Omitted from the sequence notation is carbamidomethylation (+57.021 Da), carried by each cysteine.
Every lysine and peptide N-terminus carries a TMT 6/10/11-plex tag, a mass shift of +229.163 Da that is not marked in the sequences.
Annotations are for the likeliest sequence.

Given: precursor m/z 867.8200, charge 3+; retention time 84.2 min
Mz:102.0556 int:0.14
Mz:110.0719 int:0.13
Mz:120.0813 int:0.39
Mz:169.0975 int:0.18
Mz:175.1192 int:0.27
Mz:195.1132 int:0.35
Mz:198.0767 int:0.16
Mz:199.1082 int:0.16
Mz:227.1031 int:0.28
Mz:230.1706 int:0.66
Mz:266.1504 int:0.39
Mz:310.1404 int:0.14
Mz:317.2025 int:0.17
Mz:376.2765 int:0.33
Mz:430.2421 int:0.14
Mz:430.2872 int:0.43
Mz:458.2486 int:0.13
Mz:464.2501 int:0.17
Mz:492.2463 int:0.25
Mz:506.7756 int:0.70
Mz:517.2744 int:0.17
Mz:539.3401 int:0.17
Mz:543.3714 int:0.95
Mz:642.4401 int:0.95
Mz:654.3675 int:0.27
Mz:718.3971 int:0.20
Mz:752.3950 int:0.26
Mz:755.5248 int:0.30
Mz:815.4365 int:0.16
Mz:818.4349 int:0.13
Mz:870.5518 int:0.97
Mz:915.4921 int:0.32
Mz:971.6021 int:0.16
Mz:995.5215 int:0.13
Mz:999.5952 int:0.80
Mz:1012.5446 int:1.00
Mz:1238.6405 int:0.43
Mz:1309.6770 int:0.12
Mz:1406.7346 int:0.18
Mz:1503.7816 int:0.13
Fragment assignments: 175.12 -> y(1) | 430.24 -> y(4) | 517.27 -> y(5) | 818.43 -> y(8) | 915.49 -> y(9) | 458.25 -> y(9)(2+) | 1012.54 -> y(10) | 506.78 -> y(10)(2+) | 1238.64 -> y(12) | 1309.68 -> y(13) | 1406.73 -> y(14) | 1503.78 -> y(15) | 752.40 -> y(15)(2+) | 317.20 -> b(1) | 430.29 -> b(2) | 543.37 -> b(3) | 642.44 -> b(4) | 755.52 -> b(5) | 870.55 -> b(6) | 999.60 -> b(7) | 995.52 -> y(10)-NH3 | 971.60 -> a(7) | 169.10 -> internal-PA | 195.11 -> internal-PP | 199.11 -> internal-PT | 227.10 -> internal-PE | 266.15 -> internal-PPA | 492.25 -> internal-PPAPE | 102.06 -> E immonium | 230.17 -> intact tag
Putative peptide: SLLVLDEVPPAPEPPTSISPASR, 99%
Precursor error: +4.5 ppm
Intensity explained: 84%
Backbone bonds with an ion: 17 of 22
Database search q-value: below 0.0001
Neutral mass: 2600.438 Da

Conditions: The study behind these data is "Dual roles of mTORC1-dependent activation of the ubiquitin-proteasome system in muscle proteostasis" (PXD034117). Source organism: Mus musculus. The digestion used trypsin. Recorded on Q Exactive HF.